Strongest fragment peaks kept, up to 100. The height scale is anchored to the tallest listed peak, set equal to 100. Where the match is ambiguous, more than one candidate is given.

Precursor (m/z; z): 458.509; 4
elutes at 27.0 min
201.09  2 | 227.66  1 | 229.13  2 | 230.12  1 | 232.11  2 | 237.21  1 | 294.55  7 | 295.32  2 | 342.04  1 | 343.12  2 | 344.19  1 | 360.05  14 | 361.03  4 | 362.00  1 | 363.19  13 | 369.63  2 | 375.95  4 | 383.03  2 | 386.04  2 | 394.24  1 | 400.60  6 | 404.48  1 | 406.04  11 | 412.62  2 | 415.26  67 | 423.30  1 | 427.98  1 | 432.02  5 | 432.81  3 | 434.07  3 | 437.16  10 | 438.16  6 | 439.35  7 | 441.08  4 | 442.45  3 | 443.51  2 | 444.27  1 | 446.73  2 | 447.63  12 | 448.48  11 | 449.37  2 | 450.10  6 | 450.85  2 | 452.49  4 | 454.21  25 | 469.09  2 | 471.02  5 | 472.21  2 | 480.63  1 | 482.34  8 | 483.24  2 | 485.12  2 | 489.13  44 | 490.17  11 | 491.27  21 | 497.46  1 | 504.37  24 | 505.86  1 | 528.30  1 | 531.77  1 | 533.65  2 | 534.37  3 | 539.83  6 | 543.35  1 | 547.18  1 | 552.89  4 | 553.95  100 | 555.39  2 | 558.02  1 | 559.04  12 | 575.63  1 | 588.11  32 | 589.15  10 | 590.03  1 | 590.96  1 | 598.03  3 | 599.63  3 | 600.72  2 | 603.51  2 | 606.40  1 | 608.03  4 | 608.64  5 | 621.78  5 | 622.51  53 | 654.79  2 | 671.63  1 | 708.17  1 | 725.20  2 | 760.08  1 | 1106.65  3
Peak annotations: y2 at 232.11, y3 at 360.05, y4 at 489.13, y5 at 588.11, y5++ at 294.55, y6++ at 363.19, y9++ at 533.65, y11++ at 654.79, y11+++ at 437.16, b1 at 386.04, b5++ at 447.63, b6++ at 504.37, b7 at 1106.65, b7++ at 553.95, b8++ at 622.51, b8+++ at 415.26, b10+++ at 491.27, p-H2O++++ at 454.21, y3 13C at 361.03, y4 13C at 490.17, y5 13C at 589.15
Top hit: [+229.1629]-RHLEEIVHVEQGR
Estimated probability: 99%
Modifications: a TMT 6/10/11-plex tag on the N-terminus
Formula: C76[13C]4H132N25[15N]O23
Intensity explained: 70%
Cleavages seen: 10 of 12
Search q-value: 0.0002
Source protein: AMP deaminase 2 (Ampd2, Q9DBT5)
Order not shown by the fragments: L3-E4, G12-R13

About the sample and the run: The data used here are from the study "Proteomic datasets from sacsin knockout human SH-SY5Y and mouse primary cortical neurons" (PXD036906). Organism of origin: Mus musculus. Enzymatic digestion was performed using trypsin. Method used for fragmentation: CID. Fragments were measured at unit resolution, so match them within 0.5 m/z.